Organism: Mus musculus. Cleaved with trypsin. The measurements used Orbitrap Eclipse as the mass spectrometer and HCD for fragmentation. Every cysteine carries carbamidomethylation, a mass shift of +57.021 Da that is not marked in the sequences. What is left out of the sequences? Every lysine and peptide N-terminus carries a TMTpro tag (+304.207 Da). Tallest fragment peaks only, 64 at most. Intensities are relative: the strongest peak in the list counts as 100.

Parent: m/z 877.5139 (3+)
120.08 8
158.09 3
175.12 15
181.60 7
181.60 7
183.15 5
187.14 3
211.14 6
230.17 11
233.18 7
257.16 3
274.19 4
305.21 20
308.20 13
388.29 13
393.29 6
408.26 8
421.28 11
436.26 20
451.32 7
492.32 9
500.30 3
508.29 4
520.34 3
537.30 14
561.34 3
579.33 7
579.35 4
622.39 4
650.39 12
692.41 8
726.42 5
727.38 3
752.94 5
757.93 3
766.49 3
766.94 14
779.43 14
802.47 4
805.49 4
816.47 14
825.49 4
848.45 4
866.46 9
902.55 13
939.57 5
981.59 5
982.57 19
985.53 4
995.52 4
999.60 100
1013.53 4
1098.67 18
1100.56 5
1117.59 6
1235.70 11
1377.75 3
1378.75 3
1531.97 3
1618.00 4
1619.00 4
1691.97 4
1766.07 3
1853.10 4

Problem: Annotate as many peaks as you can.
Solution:
m/z 175.12: y1
m/z 274.19: y2
m/z 508.29: y4
m/z 579.33: y5
m/z 692.41: y6
m/z 805.49: y7
m/z 902.55: y8
m/z 999.60: y9
m/z 500.30: y9²⁺
m/z 1098.67: y10
m/z 1618.00: y12
m/z 436.26: b1
m/z 537.30: b2
m/z 650.39: b3
m/z 779.43: b4
m/z 866.46: b5
m/z 1013.53: b6
m/z 1100.56: b7
m/z 766.94: b8²⁺
m/z 816.47: b9²⁺
m/z 158.09: y1-NH3
m/z 257.16: y2-NH3
m/z 981.59: y9-H2O
m/z 982.57: y9-NH3
m/z 848.45: b5-H2O
m/z 995.52: b6-H2O
m/z 757.93: b8-H2O²⁺
m/z 408.26: a1
m/z 622.39: a3
m/z 985.53: a6
m/z 183.15: int. PL-CO
m/z 211.14: int. PL
m/z 308.20: int. PPL
m/z 421.28: int. PPLI
m/z 492.32: int. PPLIA
m/z 520.34: int. SK
m/z 579.35: int. PPLIAS
m/z 120.08: F immonium
m/z 305.21: intact tag
m/z 1619.00: y12 iso1

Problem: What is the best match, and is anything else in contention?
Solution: MTLESFSKVPPLIASFVR, probability 0.99

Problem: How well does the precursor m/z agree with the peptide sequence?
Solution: The computed m/z is 877.5127; the error is therefore +1.4 ppm.